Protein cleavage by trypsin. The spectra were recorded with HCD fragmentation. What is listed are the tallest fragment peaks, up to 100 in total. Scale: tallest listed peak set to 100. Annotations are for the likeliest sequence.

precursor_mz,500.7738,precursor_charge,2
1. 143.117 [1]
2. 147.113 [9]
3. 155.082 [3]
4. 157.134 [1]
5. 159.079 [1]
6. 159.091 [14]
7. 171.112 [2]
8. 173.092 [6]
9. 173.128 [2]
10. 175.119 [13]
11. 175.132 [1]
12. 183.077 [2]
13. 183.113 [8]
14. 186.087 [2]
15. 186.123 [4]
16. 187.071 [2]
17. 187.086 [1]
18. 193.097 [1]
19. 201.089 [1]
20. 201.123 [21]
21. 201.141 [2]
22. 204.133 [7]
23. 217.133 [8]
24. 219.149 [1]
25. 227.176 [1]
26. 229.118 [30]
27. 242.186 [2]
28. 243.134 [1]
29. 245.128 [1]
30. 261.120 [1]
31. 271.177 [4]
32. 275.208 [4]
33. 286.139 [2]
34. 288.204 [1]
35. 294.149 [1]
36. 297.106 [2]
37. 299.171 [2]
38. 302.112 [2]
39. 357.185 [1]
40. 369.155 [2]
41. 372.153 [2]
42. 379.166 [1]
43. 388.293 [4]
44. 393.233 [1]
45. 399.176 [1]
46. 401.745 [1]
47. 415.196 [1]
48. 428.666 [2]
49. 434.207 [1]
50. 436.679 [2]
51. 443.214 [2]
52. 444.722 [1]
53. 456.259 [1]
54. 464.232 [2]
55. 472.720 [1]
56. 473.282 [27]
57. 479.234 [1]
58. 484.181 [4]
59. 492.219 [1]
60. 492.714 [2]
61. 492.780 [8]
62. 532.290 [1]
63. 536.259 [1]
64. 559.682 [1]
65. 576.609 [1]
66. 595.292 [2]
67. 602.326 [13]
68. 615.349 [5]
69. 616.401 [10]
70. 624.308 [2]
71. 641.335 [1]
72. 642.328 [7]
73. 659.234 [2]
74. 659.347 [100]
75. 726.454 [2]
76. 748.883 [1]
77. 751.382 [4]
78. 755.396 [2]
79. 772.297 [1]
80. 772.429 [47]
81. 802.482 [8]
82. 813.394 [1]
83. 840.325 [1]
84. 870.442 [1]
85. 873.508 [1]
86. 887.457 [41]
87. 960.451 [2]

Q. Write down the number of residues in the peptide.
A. A total of 9 residues.

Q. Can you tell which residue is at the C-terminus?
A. R (arginine).

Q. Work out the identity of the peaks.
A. internal IG-CO at 143.117, internal IG at 171.112, y_1+ at 175.119, internal GQ at 186.087, internal GE at 187.071, a_2+ at 201.123, b_2+ at 229.118, y_2-NH3+ at 271.177, internal DIG at 286.139, y_2+ at 288.204, internal GQI at 299.171, internal GEGQ at 372.153, y_4-NH3+ at 456.259, y_4+ at 473.282, y_5+ at 602.326, y_6-H2O+ at 641.335, y_6+ at 659.347, y_7+ at 772.429, y_8+ at 887.457

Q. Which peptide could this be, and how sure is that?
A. IDIGEGQIR [0.99]

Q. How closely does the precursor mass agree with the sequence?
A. The error is -1.9 ppm relative to the theoretical m/z of 500.7747.

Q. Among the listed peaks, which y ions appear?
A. y1, y2, y4, y5, y6, y7 and y8.

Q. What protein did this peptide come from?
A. Methionine--tRNA ligase (metG, Q6MMA3, Bdellovibrio bacteriovorus), residues 613 to 621.

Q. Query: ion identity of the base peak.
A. The ion y_6+ gives the peak at m/z 659.347; it corresponds to the last 6 residues (GEGQIR), charge 1+.